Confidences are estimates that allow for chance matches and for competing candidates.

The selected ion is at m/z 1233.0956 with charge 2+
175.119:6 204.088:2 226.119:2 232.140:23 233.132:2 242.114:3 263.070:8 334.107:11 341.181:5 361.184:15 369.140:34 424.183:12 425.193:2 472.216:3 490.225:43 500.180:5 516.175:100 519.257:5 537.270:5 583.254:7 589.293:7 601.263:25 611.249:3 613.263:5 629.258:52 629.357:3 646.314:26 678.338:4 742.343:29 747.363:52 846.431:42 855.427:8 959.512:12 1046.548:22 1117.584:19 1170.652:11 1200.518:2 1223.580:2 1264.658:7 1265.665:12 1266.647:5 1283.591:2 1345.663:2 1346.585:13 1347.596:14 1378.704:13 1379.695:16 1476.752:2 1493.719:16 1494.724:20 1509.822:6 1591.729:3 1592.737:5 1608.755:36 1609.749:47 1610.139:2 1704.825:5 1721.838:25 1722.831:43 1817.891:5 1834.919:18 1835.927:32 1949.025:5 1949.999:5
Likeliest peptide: Q[Deamidated]AADMILLDDNFASIVTGVEEGR [strong]
Chemical formula: C105H169N27O39S
Calculated monoisotopic mass: 2464.1792 Da
Precursor mass error: -1.0 ppm
Share of listed intensity explained: 60%
Bond coverage: 17 of 22
Neutral mass: 2464.177 Da
Fragment assignments: 175.12 (y1), 232.14 (y2), 361.18 (y3), 369.14 (b4-H2O), 472.22 (y4-H2O), 490.23 (y4), 500.18 (b5-H2O), 589.29 (y5), 613.26 (b6-H2O), 646.31 (y6), 747.36 (y7), 846.43 (y8), 959.51 (y9), 1046.55 (y10), 1117.58 (y11), 1264.66 (y12), 1378.70 (y13), 1493.72 (y14), 1494.72 (y14 13C), 1591.73 (y15-NH3), 1592.74 (y15-NH3 13C), 1608.76 (y15), 1609.75 (y15 13C), 1721.84 (y16), 1722.83 (y16 13C), 1817.89 (y17-NH3), 1834.92 (y17), 1835.93 (y17 13C)

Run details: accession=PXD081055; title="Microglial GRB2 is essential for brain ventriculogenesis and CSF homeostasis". Sample origin: Mus musculus. Conditions of this sample: material: whole brain; genotype: wild type (Grb2 fl/fl control). Proteins were digested with trypsin. Spectra were acquired by HCD fragmentation; the instrument was Q Exactive Plus.